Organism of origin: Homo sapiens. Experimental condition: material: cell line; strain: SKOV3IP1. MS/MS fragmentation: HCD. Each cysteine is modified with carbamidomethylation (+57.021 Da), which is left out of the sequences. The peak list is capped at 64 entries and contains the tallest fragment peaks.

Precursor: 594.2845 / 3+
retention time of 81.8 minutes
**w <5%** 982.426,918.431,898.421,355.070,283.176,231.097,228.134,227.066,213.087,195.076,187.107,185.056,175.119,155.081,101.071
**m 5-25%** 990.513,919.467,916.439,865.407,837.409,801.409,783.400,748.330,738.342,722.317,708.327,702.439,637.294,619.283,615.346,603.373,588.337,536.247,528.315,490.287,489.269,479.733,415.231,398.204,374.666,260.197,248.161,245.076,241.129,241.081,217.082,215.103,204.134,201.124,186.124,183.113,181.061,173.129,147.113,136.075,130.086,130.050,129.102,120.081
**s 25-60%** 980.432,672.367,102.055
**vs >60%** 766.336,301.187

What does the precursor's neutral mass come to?
The calculation (m/z − 1.00728) × 3 returns 1779.832 Da.

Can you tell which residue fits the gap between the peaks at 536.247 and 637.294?
The two peaks differ by 101.047; this matches threonine (T), residue mass 101.048.

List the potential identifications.
TRYDTEVDEGSLNPGK, probability 0.99

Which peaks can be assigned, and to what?
147.113 y1 +K
204.134 y2 +G
301.187 y3 +P
415.231 y4 +N
528.315 y5 +L
615.346 y6 +S
672.367 y7 +G
801.409 y8 +E
916.439 y9 +D
536.247 b4
637.294 b5 +T
766.336 b6 +E
865.407 b7 +V
980.432 b8 +D
129.102 y1-H2O
130.086 y1-NH3
186.124 y2-H2O
187.107 y2-NH3
283.176 y3-H2O
398.204 y4-NH3
783.400 y8-H2O
898.421 y9-H2O
241.129 b2-NH3
619.283 b5-H2O
748.330 b6-H2O
374.666 b6-H2O++
738.342 a6
837.409 a7
155.081 internal PG
173.129 internal SL-CO
183.113 internal SL-H2O
201.124 internal SL
213.087 internal TE-H2O
215.103 internal VD
217.082 internal DT
227.066 internal DE-H2O
228.134 internal LN
231.097 internal TE
245.076 internal DE
102.055 E immonium
136.075 Y immonium